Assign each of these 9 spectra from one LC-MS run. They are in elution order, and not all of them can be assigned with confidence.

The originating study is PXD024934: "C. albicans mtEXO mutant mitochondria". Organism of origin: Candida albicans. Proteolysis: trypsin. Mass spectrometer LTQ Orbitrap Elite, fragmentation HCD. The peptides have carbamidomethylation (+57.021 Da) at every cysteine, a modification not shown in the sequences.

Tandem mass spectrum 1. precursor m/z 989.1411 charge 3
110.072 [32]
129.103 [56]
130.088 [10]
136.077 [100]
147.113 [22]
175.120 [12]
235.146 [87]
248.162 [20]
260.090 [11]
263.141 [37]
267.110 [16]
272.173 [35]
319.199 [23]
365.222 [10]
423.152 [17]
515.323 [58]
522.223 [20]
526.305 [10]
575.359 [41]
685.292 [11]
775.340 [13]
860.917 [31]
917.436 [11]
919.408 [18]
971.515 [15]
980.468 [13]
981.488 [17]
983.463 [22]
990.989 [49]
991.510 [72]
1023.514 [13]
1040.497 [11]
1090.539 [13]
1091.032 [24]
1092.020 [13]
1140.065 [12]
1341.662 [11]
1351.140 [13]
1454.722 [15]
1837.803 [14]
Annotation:
y1 147.113
y2 248.162
y3 319.199
y5 515.323
y16^2 919.408
y17^2 983.463
y19^2 1090.539
y20^2 1140.065
y24^2 1351.140
b2 263.141
b5 522.223
b6 685.292
y1-18 129.103
y1-17 130.088
a2 235.146
int. SGD 260.090
int. YSGD 423.152
imm(H) 110.072
imm(Y) 136.077
y19^2 13C 1091.032
Best hit: VYSGDYVTIKPAHCMSHDNSWPVATK isolated at M+2
Confidence: highly likely, 90%

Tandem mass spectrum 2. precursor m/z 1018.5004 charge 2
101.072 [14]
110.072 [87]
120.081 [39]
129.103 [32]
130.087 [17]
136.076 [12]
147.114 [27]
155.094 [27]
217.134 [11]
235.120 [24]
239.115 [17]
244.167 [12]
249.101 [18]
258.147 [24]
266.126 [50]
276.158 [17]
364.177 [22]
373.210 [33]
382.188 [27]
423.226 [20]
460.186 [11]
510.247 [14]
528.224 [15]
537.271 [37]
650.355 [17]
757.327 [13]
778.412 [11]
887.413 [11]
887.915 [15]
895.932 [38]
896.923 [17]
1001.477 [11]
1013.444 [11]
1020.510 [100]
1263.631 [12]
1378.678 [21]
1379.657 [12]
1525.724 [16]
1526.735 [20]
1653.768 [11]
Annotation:
y1 147.114
y2 276.158
y3 423.226
y4 537.271
y5 650.355
y6 778.412
y10 1263.631
y11 1378.678
y12 1525.724
y13 1653.768
y14^2 895.932
b3 382.188
b4 510.247
y1-18 129.103
y1-17 130.087
y2-18 258.147
y14-17^2 887.413
b3-18 364.177
a2 217.134
int. PH 235.120
int. HQ 266.126
int. HQFD 528.224
imm(Q) 101.072
imm(H) 110.072
imm(F) 120.081
y14-17^2 13C 887.915
y12 13C 1526.735
Best hit: FPHQFDTQQQQLNFEK isolated at M+1
Confidence: highly likely, 90%

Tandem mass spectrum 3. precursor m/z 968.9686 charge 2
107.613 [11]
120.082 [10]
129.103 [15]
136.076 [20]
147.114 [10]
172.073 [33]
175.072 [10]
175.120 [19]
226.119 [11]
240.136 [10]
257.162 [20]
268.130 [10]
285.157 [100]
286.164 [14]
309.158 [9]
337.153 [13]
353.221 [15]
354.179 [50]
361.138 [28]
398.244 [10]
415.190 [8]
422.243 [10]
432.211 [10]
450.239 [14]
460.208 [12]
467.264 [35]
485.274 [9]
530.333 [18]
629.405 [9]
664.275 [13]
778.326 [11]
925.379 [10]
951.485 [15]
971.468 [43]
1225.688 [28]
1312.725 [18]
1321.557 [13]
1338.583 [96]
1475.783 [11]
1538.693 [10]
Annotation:
y1 147.114
y6 664.275
y7 778.326
y8 925.379
y12 1338.583
y14 1538.693
b2 172.073
b3 285.157
b4 398.244
b5 485.274
y1-18 129.103
y12-17 1321.557
b3-17 268.130
b5-18 467.264
a3 257.162
imm(F) 120.082
Best hit: NGLLSIPSTQFNGCNDAK isolated at M+1
Confidence: almost certain, 99%

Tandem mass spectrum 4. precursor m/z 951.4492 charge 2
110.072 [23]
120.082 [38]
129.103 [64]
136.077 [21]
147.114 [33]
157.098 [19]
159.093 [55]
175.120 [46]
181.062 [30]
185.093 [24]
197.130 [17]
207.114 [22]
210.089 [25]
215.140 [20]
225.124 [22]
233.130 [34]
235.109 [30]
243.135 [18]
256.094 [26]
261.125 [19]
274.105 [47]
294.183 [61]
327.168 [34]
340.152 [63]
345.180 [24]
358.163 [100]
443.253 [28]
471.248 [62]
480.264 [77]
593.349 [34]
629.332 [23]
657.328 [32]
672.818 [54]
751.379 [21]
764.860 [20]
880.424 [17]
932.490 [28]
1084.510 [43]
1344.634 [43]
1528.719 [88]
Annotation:
y1 175.120
y7 751.379
y8 880.424
y10 1084.510
y12 1344.634
y12^2 672.818
y14 1528.719
y14^2 764.860
b3 274.105
b3-18 256.094
imm(F) 120.082
imm(Y) 136.077
Best hit: ESGVPSPYGFESFAEAAR isolated at M+1
Confidence: highly likely, 90%

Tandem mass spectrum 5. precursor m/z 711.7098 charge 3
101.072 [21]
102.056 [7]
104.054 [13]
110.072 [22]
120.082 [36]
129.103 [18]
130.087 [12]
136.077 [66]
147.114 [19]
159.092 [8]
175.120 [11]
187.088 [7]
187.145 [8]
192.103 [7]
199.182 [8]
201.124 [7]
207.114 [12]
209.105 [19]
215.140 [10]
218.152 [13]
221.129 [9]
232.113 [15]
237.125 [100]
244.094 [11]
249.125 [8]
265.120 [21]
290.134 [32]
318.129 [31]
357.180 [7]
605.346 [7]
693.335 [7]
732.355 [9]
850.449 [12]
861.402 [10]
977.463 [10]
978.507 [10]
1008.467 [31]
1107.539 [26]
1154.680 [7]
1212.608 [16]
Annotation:
y1 147.114
y2 218.152
y10 1154.680
b2 265.120
y1-18 129.103
y1-17 130.087
y2-17 201.124
a2 237.125
int. DQ 244.094
int. LDQ 357.180
imm(Q) 101.072
imm(E) 102.056
imm(H) 110.072
imm(F) 120.082
imm(Y) 136.077
Best hit: TYEDLDQLAFQHIQVIAK isolated at M+1
Confidence: about even, 60%

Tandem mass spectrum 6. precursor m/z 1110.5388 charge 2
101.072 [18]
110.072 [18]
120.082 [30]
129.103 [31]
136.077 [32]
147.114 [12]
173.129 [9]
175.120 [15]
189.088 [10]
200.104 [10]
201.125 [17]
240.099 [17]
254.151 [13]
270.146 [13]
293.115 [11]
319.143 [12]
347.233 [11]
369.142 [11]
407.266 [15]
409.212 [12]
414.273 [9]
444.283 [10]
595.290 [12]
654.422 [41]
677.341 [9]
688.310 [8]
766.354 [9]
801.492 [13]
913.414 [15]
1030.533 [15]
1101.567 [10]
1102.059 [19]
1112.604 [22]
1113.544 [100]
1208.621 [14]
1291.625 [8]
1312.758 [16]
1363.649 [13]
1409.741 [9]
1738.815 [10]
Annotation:
y1 147.114
y3 347.233
y6 654.422
y7 801.492
y10 1208.621
b2 189.088
y1-18 129.103
b3-18 270.146
int. PPIV 407.266
imm(F) 120.082
imm(Y) 136.077
Best hit: TSVN[+0.9840]GMGYTVYEDFPPIVTK isolated at M+1
Confidence: highly likely, 90%

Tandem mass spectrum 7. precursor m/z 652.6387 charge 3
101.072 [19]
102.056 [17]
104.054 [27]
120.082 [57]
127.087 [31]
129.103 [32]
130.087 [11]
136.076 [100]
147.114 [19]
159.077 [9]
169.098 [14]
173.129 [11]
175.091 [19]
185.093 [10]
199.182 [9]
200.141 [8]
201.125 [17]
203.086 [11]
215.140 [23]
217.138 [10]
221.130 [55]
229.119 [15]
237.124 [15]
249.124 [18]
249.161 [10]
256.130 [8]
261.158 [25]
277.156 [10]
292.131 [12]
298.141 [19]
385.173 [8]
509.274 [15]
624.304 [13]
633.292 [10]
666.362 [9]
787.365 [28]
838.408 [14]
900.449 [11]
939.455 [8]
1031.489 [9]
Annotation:
y1 147.114
y2 261.158
y4 509.274
y5 624.304
y6 787.365
y7 900.449
y8 1031.489
b2 249.124
b6 633.292
y1-18 129.103
y1-17 130.087
a2 221.130
int. PA 169.098
int. SP 185.093
int. IY-28 249.161
int. SPA 256.130
int. IY 277.156
int. YQ 292.131
int. PAE 298.141
int. SPAE 385.173
imm(Q) 101.072
imm(E) 102.056
imm(M) 104.054
imm(F) 120.082
imm(Y) 136.076
Best hit: TFSPAEYQMIYDTFNK isolated at M+1
Confidence: almost certain, 99%

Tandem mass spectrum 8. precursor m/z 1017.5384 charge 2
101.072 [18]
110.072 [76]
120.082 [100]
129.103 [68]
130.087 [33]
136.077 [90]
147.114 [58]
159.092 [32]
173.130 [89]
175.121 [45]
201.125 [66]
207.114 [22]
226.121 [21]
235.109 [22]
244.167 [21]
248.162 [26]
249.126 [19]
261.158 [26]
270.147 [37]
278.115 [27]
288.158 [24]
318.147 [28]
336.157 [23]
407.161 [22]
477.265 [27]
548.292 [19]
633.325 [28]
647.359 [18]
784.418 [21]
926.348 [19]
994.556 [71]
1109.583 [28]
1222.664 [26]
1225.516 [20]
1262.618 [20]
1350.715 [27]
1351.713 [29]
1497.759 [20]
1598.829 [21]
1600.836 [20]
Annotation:
y1 147.114
y5 548.292
y6 647.359
y7 784.418
y9 994.556
y10 1109.583
y11 1222.664
y13 1350.715
y15 1598.829
b2 201.125
b3 288.158
y1-18 129.103
y1-17 130.087
b3-18 270.147
a2 173.130
int. SF-28 207.114
int. SF 235.109
int. FT 249.126
int. SFT-18 318.147
int. SFT 336.157
imm(Q) 101.072
imm(H) 110.072
imm(F) 120.082
y13 13C 1351.713
Best hit: TVSFTFGALDPIHVAQMAK isolated at M+1
Confidence: almost certain, 99%

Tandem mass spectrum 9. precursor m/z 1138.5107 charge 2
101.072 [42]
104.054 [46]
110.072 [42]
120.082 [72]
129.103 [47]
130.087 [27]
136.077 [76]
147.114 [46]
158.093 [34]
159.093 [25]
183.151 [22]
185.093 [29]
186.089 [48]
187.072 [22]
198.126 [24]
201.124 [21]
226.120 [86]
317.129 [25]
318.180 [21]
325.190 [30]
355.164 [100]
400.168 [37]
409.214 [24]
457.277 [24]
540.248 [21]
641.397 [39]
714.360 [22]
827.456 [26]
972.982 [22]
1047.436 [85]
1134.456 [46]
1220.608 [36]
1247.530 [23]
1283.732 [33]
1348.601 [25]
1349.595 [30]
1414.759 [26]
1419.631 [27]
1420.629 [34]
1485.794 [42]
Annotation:
y1 147.114
y3 409.214
y4 540.248
y8 1047.436
y9 1134.456
y10 1247.530
y11 1348.601
y12 1419.631
b2 186.089
b3 317.129
y1-18 129.103
y1-17 130.087
b4-18 400.168
a2 158.093
int. SP 185.093
int. LS 201.124
imm(Q) 101.072
imm(M) 104.054
imm(F) 120.082
imm(Y) 136.077
y11 13C 1349.595
y12 13C 1420.629
Best hit: NAMTYFQATLSPCSYMFDK isolated at M+1
Confidence: almost certain, 98%